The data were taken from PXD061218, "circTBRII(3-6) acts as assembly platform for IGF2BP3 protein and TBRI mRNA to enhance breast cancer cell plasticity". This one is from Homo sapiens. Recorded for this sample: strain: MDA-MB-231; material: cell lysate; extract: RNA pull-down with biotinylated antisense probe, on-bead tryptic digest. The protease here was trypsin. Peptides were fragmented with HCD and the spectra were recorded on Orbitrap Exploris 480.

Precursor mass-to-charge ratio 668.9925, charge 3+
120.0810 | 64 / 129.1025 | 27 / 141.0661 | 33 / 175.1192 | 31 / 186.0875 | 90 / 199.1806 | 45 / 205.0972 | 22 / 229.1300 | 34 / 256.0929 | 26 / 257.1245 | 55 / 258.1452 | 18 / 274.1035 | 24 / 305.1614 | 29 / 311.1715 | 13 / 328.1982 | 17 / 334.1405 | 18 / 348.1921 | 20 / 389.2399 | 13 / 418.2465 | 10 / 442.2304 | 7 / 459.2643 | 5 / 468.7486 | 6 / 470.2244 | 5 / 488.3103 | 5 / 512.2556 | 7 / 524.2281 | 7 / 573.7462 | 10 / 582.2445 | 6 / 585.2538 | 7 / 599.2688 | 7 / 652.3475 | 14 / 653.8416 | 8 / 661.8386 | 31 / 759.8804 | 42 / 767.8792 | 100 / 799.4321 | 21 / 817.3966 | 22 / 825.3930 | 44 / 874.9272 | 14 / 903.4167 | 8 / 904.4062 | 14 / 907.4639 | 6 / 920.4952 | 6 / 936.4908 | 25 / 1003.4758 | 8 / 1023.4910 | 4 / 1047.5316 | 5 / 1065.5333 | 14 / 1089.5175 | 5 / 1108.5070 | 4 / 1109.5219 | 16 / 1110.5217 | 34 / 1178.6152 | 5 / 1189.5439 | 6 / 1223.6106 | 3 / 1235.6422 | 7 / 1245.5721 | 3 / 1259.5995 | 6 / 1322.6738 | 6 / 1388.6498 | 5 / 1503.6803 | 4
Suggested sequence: GGAAVDPDSGLEHSAH(ox)VLEK
Certainty: fair
Annotated peaks:
120.0810 | 64 (n/a) / 129.1025 | 27 (y1-H2O) / 141.0661 | 33 (n/a) / 175.1192 | 31 (n/a) / 186.0875 | 90 (b3) / 199.1806 | 45 (n/a) / 205.0972 | 22 (n/a) / 229.1300 | 34 (a4) / 256.0929 | 26 (n/a) / 257.1245 | 55 (b4) / 258.1452 | 18 (y2-H2O) / 274.1035 | 24 (n/a) / 305.1614 | 29 (n/a) / 311.1715 | 13 (n/a) / 328.1982 | 17 (n/a) / 334.1405 | 18 (n/a) / 348.1921 | 20 (y6-NH3 2+) / 389.2399 | 13 (y3) / 418.2465 | 10 (n/a) / 442.2304 | 7 (n/a) / 459.2643 | 5 (n/a) / 468.7486 | 6 (y8 2+) / 470.2244 | 5 (int(PDSGL)) / 488.3103 | 5 (y4) / 512.2556 | 7 (n/a) / 524.2281 | 7 (n/a) / 573.7462 | 10 (n/a) / 582.2445 | 6 (n/a) / 585.2538 | 7 (n/a) / 599.2688 | 7 (int(PDSGLE)) / 652.3475 | 14 (n/a) / 653.8416 | 8 (n/a) / 661.8386 | 31 (y12 2+) / 759.8804 | 42 (n/a) / 767.8792 | 100 (y14 2+) / 799.4321 | 21 (y7) / 817.3966 | 22 (n/a) / 825.3930 | 44 (y15 2+) / 874.9272 | 14 (y16 2+) / 903.4167 | 8 (n/a) / 904.4062 | 14 (n/a) / 907.4639 | 6 (n/a) / 920.4952 | 6 (n/a) / 936.4908 | 25 (y8) / 1003.4758 | 8 (n/a) / 1023.4910 | 4 (n/a) / 1047.5316 | 5 (y9-H2O) / 1065.5333 | 14 (y9) / 1089.5175 | 5 (n/a) / 1108.5070 | 4 (n/a) / 1109.5219 | 16 (n/a) / 1110.5217 | 34 (n/a) / 1178.6152 | 5 (y10) / 1189.5439 | 6 (n/a) / 1223.6106 | 3 (n/a) / 1235.6422 | 7 (y11) / 1245.5721 | 3 (n/a) / 1259.5995 | 6 (n/a) / 1322.6738 | 6 (y12) / 1388.6498 | 5 (n/a) / 1503.6803 | 4 (n/a)